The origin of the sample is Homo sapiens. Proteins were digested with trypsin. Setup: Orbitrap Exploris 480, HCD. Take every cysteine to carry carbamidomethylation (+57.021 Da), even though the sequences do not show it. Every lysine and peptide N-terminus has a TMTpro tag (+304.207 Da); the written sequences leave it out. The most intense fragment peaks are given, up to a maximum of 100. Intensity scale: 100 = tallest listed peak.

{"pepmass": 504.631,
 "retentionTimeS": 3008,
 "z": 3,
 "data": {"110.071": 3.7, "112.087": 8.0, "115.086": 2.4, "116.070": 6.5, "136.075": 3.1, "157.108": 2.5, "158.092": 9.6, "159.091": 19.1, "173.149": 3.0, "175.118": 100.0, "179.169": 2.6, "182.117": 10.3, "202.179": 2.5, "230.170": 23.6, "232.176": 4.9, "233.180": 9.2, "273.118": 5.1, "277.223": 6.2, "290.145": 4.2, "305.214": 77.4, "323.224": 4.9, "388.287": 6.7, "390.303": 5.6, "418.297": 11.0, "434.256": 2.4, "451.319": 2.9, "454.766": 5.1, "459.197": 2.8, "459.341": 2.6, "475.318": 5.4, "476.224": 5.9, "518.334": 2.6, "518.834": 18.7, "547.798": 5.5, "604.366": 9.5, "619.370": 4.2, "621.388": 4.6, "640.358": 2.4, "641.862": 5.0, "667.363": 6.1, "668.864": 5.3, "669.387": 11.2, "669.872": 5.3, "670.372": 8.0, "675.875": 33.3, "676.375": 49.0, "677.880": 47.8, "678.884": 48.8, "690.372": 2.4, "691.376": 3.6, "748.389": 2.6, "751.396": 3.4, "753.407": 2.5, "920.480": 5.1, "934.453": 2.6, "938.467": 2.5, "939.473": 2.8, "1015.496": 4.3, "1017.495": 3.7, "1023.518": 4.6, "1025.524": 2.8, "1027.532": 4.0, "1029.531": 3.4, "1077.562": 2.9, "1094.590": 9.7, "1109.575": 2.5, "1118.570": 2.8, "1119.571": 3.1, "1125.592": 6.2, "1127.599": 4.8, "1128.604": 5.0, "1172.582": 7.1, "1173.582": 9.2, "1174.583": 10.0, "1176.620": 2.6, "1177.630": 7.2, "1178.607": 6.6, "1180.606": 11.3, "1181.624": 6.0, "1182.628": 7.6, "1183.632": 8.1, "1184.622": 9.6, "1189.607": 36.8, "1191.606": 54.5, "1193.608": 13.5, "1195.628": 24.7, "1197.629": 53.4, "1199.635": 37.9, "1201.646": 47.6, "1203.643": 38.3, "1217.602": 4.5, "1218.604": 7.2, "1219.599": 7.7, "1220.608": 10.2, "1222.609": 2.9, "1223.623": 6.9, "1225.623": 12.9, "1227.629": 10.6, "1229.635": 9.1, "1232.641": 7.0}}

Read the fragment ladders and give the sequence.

The neutral mass is 1510.871 Da for the 3+ precursor at m/z 504.631.

With water plus a proton (19.018) as the starting point, the y ladder from the C-terminus reads:
y1 175.118: +156.100 = R
y2 290.145: +115.027 = D
y3 476.224: +186.079 = W
y(n) 1094.590: +618.366 = a mass that would fit K(+304.21) + W
Interval from the last y ion to the full peptide (MH+): 417.29 = L/I with the terminal +304.21

The b ions, taken from the N-terminus, build up from a proton (1.007):
b1 418.297: +417.290 = L/I with the terminal +304.21
b2 475.318: +57.021 = G
b3 604.366: +129.048 = E

Joining the ladders at b 604.366 and y 476.224: 432.30 = K(+304.21)

Spectrum assigned to IGEKWDR (calc. 1510.875 Da). Note that the steps do not separate L from I.

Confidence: near certain
Labelled peaks:
112.09 imm(R-NH3)
157.11 y1-H2O
158.09 y1-NH3
159.09 imm(W)
175.12 y1
273.12 y2-NH3
290.15 y2
305.21 tag ion
390.30 a1
418.30 b1
454.77 y4++
459.20 y3-NH3
475.32 b2
476.22 y3
518.83 b4++
547.80 y6++
604.37 b3
669.39 b6++
1077.56 y6-NH3
1094.59 y6